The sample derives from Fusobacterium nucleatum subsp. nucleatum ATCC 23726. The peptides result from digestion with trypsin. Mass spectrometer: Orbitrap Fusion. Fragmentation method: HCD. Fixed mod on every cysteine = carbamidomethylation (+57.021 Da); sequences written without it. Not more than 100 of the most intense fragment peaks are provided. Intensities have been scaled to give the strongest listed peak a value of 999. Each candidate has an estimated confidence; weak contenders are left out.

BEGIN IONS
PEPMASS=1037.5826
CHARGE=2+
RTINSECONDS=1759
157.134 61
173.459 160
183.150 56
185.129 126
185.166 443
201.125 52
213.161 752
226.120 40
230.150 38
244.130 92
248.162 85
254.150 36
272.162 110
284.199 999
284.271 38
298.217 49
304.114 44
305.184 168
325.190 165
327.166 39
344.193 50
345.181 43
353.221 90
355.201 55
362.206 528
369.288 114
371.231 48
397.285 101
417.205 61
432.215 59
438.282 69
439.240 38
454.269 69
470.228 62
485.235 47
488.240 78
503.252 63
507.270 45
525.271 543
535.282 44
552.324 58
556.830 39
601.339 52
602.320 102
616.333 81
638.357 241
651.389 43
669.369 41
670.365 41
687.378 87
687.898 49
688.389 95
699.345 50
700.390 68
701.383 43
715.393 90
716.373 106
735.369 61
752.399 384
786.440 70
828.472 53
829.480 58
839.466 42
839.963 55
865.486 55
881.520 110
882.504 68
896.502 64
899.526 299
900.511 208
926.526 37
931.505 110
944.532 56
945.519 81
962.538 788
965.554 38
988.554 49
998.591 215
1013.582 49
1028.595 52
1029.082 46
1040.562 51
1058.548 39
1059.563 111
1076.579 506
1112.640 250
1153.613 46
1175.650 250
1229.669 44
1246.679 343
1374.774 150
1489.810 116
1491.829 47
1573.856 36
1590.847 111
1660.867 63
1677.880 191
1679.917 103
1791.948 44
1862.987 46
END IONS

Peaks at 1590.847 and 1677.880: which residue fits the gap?
They sit 87.033 apart, and that matches serine (S) (residue mass 87.032).

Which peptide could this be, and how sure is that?
- VIALSTDKAVNPINLYGGTK, probability 0.99

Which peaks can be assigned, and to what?
y2 248.162, y3 305.184, y4 362.206, y5 525.271, y6 638.357, y7 752.399, y8 865.486, y9 962.538, y10 1076.579, y11 1175.650, y12 1246.679, y13 1374.774, y13^2 687.898, y14 1489.810, y15 1590.847, y16 1677.880, y18^2 931.505, b2 213.161, b3 284.199, b4 397.285, b7 700.390, b9 899.526, b10 998.591, b11 1112.640, b11^2 556.830, y2-H2O 230.150, y4-H2O 344.193, y4-NH3 345.181, y7-NH3 735.369, y9-H2O 944.532, y9-NH3 945.519, y10-NH3 1059.563, y12-NH3 1229.669, y16-NH3 1660.867, b9-H2O 881.520, b9-NH3 882.504, a2 185.166, a4 369.288, precursor-H2O^2 1028.595, precursor-NH3^2 1029.082, internal-IA-CO 157.134, internal-IA 185.129, internal-LS 201.125, internal-DK 244.130, internal-ALS-H2O 254.150, internal-ALS 272.162, internal-IAL 298.217, internal-STD 304.114, internal-NPI 325.190, internal-STDK 432.215, internal-PINLY 601.339

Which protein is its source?
UDP-N-acetylglucosamine 4,6-dehydratase (pseB, D5RFG3), residues 127 to 146.

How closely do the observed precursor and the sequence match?
With a calculated m/z of 1037.5808, the error comes to +1.8 ppm.